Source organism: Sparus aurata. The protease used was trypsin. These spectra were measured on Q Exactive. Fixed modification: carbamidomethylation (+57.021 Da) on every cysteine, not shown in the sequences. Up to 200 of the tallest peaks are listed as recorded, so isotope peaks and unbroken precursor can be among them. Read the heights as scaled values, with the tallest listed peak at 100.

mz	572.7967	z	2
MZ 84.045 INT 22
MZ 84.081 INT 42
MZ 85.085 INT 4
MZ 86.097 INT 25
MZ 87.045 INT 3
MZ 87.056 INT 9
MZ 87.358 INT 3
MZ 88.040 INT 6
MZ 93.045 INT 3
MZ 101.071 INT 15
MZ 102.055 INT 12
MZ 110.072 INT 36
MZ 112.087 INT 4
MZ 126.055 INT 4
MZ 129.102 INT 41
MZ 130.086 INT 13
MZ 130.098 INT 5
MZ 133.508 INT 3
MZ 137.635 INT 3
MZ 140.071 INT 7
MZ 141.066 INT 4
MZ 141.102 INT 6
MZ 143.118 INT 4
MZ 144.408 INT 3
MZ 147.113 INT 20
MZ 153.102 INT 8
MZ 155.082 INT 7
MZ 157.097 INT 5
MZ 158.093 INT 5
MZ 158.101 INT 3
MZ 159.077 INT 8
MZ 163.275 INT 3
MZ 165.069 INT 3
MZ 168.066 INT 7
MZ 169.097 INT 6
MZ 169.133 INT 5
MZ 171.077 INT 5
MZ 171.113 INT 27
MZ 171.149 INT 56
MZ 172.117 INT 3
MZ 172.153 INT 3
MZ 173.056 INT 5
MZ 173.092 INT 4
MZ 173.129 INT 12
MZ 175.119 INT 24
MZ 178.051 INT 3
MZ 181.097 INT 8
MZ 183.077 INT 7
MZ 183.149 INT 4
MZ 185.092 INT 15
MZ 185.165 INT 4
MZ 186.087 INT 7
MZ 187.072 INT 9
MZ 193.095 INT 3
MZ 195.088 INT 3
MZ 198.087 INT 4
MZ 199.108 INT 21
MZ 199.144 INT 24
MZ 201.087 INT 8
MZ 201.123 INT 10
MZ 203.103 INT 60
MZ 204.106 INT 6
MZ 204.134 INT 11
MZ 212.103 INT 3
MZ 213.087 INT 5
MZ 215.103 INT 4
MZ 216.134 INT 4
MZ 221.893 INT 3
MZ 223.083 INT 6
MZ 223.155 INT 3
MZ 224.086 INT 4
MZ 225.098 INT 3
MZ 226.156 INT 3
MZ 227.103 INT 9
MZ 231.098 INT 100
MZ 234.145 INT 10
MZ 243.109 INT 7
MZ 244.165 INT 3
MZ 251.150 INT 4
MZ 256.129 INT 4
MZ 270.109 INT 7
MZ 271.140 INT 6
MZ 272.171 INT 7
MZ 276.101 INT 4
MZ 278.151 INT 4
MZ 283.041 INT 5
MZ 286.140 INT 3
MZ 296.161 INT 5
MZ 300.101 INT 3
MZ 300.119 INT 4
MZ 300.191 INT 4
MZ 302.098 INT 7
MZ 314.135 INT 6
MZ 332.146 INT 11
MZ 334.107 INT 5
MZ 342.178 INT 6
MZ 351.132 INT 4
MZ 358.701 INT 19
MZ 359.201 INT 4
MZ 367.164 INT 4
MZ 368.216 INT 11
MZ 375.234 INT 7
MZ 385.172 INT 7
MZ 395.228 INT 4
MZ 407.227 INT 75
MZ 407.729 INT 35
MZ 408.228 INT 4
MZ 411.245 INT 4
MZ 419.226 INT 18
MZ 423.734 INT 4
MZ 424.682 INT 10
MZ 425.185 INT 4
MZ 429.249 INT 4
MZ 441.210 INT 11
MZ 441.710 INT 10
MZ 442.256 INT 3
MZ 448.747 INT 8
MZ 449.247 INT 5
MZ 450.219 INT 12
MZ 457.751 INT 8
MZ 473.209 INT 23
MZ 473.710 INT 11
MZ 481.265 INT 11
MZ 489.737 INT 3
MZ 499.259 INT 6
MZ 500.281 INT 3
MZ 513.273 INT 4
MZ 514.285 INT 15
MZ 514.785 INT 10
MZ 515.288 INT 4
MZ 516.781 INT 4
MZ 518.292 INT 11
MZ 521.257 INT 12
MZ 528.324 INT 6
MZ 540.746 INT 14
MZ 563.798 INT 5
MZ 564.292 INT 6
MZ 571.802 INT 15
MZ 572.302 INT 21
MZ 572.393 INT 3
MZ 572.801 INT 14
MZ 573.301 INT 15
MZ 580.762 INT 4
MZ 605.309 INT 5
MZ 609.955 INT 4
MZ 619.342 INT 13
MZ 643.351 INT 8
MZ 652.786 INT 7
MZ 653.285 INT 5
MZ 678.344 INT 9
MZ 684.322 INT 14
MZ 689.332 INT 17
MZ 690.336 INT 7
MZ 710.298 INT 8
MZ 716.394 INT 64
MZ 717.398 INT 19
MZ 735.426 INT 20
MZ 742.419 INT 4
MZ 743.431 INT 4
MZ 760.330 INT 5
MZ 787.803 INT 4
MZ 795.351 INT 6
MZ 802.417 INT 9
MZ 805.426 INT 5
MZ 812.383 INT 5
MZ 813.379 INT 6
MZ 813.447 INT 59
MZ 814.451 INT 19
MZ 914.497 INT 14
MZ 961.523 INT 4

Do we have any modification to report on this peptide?
No modifications to list.

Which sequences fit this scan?
TETPPTVSQGK, probability 99%

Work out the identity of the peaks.
84.045 [immonium E-H2O], 84.081 [immonium K-NH3], 85.085 [immonium K-NH3 M+1], 101.071 [immonium Q], 102.055 [immonium E], 129.102 [y1-H2O+], 130.086 [y1-NH3+], 147.113 [y1+], 203.103 [a2+], 204.106 [a2+ M+1], 204.134 [y2+], 213.087 [b2-H2O+], 231.098 [b2+], 278.151 [int TPP-H2O], 296.161 [int TPP], 314.135 [b3-H2O+], 332.146 [b3+], 358.701 [y7++], 359.201 [y7++ M+1], 395.228 [int PPTV], 407.227 [y8++], 407.729 [y8++ M+1], 408.228 [y8++ M+2], 419.226 [y4+], 448.747 [y9-H2O++], 449.247 [y9-H2O++ M+1], 457.751 [y9++], 500.281 [y5-H2O+], 518.292 [y5+], 619.342 [y6+], 716.394 [y7+], 717.398 [y7+ M+1], 813.447 [y8+], 814.451 [y8+ M+1], 914.497 [y9+]

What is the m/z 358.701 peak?
At m/z 358.701 the ion is y7++, which denotes the last 7 residues (PTVSQGK), charge 2+.